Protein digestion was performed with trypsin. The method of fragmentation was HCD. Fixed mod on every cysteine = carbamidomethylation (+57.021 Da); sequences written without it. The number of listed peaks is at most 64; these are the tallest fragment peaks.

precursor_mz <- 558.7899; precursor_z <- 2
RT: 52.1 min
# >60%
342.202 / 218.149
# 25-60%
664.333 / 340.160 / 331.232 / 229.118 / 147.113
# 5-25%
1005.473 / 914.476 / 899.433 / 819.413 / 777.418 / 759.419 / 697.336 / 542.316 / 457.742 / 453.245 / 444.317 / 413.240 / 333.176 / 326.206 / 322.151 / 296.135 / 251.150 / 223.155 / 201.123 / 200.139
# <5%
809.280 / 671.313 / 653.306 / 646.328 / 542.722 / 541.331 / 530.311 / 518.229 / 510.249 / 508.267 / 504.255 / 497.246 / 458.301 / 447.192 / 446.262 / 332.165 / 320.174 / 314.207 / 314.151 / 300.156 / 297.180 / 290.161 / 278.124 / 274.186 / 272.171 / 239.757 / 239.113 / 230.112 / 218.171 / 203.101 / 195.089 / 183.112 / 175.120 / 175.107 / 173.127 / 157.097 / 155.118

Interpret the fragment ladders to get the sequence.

The precursor at m/z 558.7899, charge 2+, has a neutral mass of 1115.565 Da.

Here is the y series, read from the C-terminus and starting from water plus a proton (19.018):
y1 147.113: +128.095 = K
y2 218.149: +71.036 = A
y3 333.176: +115.027 = D
y4 446.262: +113.086 = L/I
y6 664.333: +218.071 = tentatively A + M(+15.99), or M + S, order unknown
y7 777.418: +113.085 = L/I
y8 914.476: +137.058 = H
From the last y ion to the whole peptide (MH+): 202.10 = tentatively A + M, or T + T, order unknown

b ladder, read from the N-terminal end, beginning with a proton (1.007):
b2 203.101: +202.094 = tentatively A + M, or T + T, order unknown
b3 340.160: +137.059 = H
b4 453.245: +113.085 = L/I
b6 671.313: +218.068 = tentatively A + M(+15.99), or M + S, order unknown
b8 899.433: +228.120 = tentatively D + L/I, or E + V, order unknown
What remains between the final b ion and the whole peptide (MH+, less water)? 199.13 = tentatively A + K, order unknown

Partial sequence: [gap 202.094]HL[gap 218.068]LDAK. L is written for L/I.

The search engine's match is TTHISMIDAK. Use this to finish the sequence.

- TT: calculated 202.095, observed 202.094
- SM: calculated 218.073, observed 218.068
Total: 1115.564 Da calculated, 1115.565 Da from the precursor.

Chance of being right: 99%
Fragment annotation: y1 at 147.113, a2 at 175.107, y2-18 at 200.139, y2-17 at 201.123, b2 at 203.101, y2 at 218.149, internal-HI-28 at 223.155, internal-ID at 229.118, internal-TH at 239.113, internal-HI at 251.150, internal-IDA at 300.156, internal-ISM-18 at 314.151, b3-18 at 322.151, internal-ISM at 332.165, y3 at 333.176, b3 at 340.160, y4 at 446.262, internal-SMID at 447.192, b4 at 453.245, y8^2 at 457.742, y9^2 at 508.267, y6-18 at 646.328, b6-18 at 653.306, y6 at 664.333, b6 at 671.313, y7 at 777.418, b8 at 899.433, y8 at 914.476